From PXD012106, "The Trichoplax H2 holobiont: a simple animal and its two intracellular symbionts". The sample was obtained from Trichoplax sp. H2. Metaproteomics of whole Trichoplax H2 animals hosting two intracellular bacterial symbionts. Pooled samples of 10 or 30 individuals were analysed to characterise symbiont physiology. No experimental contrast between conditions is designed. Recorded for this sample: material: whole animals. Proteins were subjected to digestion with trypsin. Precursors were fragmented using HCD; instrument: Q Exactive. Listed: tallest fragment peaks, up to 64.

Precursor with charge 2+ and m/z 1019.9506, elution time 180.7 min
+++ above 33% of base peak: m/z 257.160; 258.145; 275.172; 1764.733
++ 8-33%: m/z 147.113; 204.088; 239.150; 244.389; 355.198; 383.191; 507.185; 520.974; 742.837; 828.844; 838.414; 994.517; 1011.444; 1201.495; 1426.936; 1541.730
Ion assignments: [(147.113, "y1"), (275.172, "y2"), (838.414, "y7"), (994.517, "y8"), (742.837, "y12^2"), (828.844, "y14^2"), (383.191, "b4"), (1201.495, "b11"), (1764.733, "b16"), (257.160, "y2-18"), (258.145, "y2-17"), (355.198, "a4"), (1011.444, "precursor-17^2")]
Candidate peptides:
  (-17.03)-QATVGDC(+57.02)NTDRPGFFDQK, highly likely, 90%
Modifications: cyclisation to pyroglutamate on the N-terminus and carbamidomethylation on C7
Calculated monoisotopic mass: 2037.8851 Da
Precursor mass error: +0.8 ppm
Explained intensity: 82%
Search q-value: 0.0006
Neutral mass: 2037.887 Da
Residues whose order the peaks leave open: Q1-V4, G5-D6, C7-D10, P12-D16